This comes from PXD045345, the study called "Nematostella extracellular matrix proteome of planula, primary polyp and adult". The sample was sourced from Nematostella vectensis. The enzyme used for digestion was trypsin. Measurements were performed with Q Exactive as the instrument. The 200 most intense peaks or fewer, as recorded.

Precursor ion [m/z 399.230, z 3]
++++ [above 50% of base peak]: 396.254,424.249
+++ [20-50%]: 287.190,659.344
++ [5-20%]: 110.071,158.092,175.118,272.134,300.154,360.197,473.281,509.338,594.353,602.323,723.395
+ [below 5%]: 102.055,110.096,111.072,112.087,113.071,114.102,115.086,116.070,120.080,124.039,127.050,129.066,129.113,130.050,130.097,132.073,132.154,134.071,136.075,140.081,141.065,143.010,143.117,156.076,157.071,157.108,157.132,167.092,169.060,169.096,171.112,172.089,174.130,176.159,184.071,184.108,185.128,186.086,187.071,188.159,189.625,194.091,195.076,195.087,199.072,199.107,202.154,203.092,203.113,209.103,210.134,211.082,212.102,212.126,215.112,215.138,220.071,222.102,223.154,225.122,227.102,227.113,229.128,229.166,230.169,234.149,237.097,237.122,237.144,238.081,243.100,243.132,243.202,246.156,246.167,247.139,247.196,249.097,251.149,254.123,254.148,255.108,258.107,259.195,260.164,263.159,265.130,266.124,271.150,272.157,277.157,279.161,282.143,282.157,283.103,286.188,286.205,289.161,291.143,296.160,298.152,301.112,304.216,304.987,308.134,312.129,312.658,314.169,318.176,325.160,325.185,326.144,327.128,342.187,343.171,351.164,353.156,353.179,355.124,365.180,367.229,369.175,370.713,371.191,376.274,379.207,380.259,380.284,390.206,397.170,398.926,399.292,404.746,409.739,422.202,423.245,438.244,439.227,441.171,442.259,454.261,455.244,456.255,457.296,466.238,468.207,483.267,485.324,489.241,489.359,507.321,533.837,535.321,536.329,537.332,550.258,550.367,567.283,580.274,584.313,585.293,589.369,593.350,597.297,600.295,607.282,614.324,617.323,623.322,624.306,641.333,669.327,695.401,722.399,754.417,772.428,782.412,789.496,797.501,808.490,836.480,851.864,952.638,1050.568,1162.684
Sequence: (tmt)-GHIGELANR - near certain
Chemical formula: C48[13C]4H87N16[15N]O15
Theoretical neutral mass: 1194.6672 Da
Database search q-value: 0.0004
Species: Nematostella vectensis
Neutral mass: 1194.668 Da
Residues whose order the peaks leave open: none
Annotated peaks: 102.055 is imm. E, 110.071 is imm. H, 112.087 is imm. R-NH3, 129.113 is imm. R, 143.117 is internal-IG-CO, 157.108 is y1-H2O+, 157.132 is internal-LA-CO, 158.092 is y1-NH3+, 169.060 is internal-GE-H2O, 171.112 is internal-IG, 172.089 is y3-NH3++, 175.118 is y1+, 185.128 is internal-LA, 186.086 is internal-AN, 187.071 is internal-GE, 215.138 is internal-EL-CO, 223.154 is internal-HI-CO, 225.122 is internal-EL-H2O, 230.169 is whole tag, 237.144 is y4++, 243.132 is internal-EL, 251.149 is internal-HI, 259.195 is a1+, 260.164 is b3-H2O++, 271.150 is y2-H2O+, 272.134 is y2-NH3+, 282.143 is internal-IGE-H2O, 287.190 is b1+, 289.161 is y2+, 296.160 is internal-ELA-H2O, 300.154 is internal-IGE, 314.169 is internal-ELA, 342.187 is y3-H2O+, 343.171 is y3-NH3+, 360.197 is y3+, 371.191 is internal-GELA, 396.254 is a2+, 409.739 is b6-H2O++, 424.249 is b2+, 454.261 is b7++, 455.244 is y8++, 456.255 is y4-NH3+, 473.281 is y4+, 509.338 is a3+, 537.332 is b3+, 584.313 is y5-H2O+, 585.293 is y5-NH3+, 594.353 is b4+, 602.323 is y5+, 641.333 is y6-H2O+, 659.344 is y6+, 695.401 is a5+, 723.395 is b5+, 754.417 is y7-H2O+, 772.428 is y7+, 808.490 is a6+, 836.480 is b6+